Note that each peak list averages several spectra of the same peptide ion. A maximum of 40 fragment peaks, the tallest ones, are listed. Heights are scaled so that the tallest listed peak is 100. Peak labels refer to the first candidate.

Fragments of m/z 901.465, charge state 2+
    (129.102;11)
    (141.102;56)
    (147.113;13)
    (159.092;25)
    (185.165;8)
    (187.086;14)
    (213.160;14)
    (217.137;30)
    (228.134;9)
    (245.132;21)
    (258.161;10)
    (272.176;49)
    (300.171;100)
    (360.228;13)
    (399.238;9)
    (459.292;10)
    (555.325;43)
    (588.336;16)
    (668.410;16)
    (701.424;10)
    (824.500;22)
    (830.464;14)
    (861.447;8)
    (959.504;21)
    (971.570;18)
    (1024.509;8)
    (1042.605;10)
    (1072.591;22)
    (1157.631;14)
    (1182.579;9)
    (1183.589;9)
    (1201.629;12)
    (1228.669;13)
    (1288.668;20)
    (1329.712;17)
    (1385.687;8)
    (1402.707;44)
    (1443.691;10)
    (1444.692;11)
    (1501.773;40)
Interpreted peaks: 129.102 y1-18, 147.113 y1, 159.092 W immonium, 272.176 a2, 300.171 b2, 399.238 b3, 459.292 y4, 588.336 y5, 701.424 y6, 830.464 y7, 959.504 y8, 1072.591 y9, 1201.629 y10, 1288.668 y11, 1385.687 y12-18
Top hit: IWVN(+0.98)SELEEIEQALK
Confidence: near certain
PTMs: deamidation on N4
Bonds covered: 11 of 14
Organism: Escherichia coli

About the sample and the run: Source species: Escherichia coli. Fragmentation | HCD.